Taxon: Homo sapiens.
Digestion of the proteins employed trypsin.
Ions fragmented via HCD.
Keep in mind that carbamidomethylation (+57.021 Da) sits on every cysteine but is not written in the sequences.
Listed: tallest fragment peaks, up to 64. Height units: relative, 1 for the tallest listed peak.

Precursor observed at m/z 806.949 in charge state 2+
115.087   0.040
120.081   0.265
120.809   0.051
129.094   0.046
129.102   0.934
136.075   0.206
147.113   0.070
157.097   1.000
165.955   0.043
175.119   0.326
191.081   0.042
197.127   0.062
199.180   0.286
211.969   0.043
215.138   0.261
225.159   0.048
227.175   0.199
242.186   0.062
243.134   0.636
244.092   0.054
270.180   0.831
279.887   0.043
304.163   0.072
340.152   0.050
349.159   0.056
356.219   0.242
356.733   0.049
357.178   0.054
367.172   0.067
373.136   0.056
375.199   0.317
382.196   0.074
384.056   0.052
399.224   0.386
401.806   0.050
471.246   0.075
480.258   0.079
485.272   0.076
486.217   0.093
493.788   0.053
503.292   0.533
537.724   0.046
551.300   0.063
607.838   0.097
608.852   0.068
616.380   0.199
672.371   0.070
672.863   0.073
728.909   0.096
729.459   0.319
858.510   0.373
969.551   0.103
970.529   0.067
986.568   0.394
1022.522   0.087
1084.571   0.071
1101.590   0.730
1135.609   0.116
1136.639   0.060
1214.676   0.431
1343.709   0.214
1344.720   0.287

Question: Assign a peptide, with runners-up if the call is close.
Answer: [Carbamyl]-ILELDQELIKAER
Assignment confidence: 99%

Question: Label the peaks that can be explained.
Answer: y1 175.119; y2 304.163; y3 375.199; y4 503.292; y5 616.380; y6 729.459; y7 858.510; y8 986.568; y8^2+ 493.788; y9 1101.590; y9^2+ 551.300; y10 1214.676; y10^2+ 607.838; y11 1343.709; y11^2+ 672.371; y12^2+ 728.909; b1 157.097; b2 270.180; b3 399.224; y8-NH3 969.551; y8-NH3^2+ 485.272; y9-NH3 1084.571; a1 129.102; a2 242.186; internal LI-CO 199.180; internal LE-CO 215.138; internal LI 227.175; internal LE 243.134; internal DQ 244.092; internal LEL 356.219; internal LDQ 357.178; internal DQE 373.136; internal LELD 471.246; internal ELDQ 486.217; y11 isotope 1344.720